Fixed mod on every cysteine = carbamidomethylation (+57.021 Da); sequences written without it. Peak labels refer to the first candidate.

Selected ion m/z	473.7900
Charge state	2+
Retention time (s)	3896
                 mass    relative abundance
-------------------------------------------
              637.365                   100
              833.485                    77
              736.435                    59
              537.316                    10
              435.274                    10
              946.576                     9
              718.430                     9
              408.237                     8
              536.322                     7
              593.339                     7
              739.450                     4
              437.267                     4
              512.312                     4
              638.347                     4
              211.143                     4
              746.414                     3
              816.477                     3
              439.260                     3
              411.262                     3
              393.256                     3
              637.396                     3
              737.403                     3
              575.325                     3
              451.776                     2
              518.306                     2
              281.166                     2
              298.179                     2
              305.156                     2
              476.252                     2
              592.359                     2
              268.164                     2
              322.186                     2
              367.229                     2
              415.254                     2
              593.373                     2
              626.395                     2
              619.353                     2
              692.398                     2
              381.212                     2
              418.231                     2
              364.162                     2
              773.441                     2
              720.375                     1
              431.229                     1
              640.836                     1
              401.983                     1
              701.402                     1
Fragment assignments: y2 at 322.186, y3 at 435.274, y4 at 536.322, y5 at 637.365, y6 at 736.435, y7 at 833.485, b2 at 211.143, b4 at 411.262, b5 at 512.312, y2-NH3 at 305.156, y4-H2O at 518.306, y5-H2O at 619.353, y6-H2O at 718.430, y7-NH3 at 816.477, y7-H2O²⁺ at 408.237, b4-H2O at 393.256, p at 946.576, int(PVT) at 298.179, int(VTTL) at 415.254
ID: LPVTTLFR (prob. 0.99)
Mods: none
Calculated mass: 945.5648 Da
Precursor error: +0.7 ppm
Share of listed intensity explained: 80%
Cleavages seen: 6 of 7
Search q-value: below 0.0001
Source protein: DNA-directed RNA polymerase subunit beta (rpoB, A5FIJ3)
Position in protein: 198-205
Neutral mass: 945.565 Da

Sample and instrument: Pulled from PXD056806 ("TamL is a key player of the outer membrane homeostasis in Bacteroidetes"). Origin (species): Flavobacterium johnsoniae. The peptides come from proteins digested with trypsin. The peptides were measured on timsTOF Pro.